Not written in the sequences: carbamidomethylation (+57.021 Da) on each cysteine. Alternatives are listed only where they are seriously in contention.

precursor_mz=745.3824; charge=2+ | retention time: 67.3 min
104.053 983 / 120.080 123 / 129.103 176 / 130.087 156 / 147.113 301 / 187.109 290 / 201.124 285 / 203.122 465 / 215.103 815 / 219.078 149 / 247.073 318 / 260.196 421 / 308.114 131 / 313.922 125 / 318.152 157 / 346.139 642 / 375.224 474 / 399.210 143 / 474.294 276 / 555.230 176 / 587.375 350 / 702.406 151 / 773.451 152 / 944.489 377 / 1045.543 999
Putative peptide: VDMVTGNADLVDLK
How sure: 99%
Runners-up: none in contention
Mods: none; Error: +0.6 ppm; Protein match: Cell shape-determining protein (SPD_1380, A0A0H2ZR55); Position in protein: 199-212; Observed mass: 1488.750 Da; Residues the ladder does not order: V1-D2, G6-N7
Fragment matches: 1045.543 is y(10); 104.053 is imm. M; 215.103 is b(2); 346.139 is b(3); 375.224 is y(3); 260.196 is y(2); 944.489 is y(9); 587.375 is y(5); 247.073 is internal-DM; 147.113 is y(1); 187.109 is a(2); 201.124 is internal-VT; 474.294 is y(4); 129.103 is y(1)-H2O; 318.152 is a(3); 130.087 is y(1)-NH3; 773.451 is y(7); 702.406 is y(6); 219.078 is internal-DM-CO

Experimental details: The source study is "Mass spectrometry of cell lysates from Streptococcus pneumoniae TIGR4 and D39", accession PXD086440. Organisms in this study: Streptococcus pneumoniae TIGR4 and Streptococcus pneumoniae D39. The sample: strain: TIGR4; genotype: wild type; material: cell lysate; extract: size-exclusion fractions 4-5, >10 kDa, SDS-PAGE band. The peptides come from proteins digested with trypsin. Recorded on Q Exactive HF.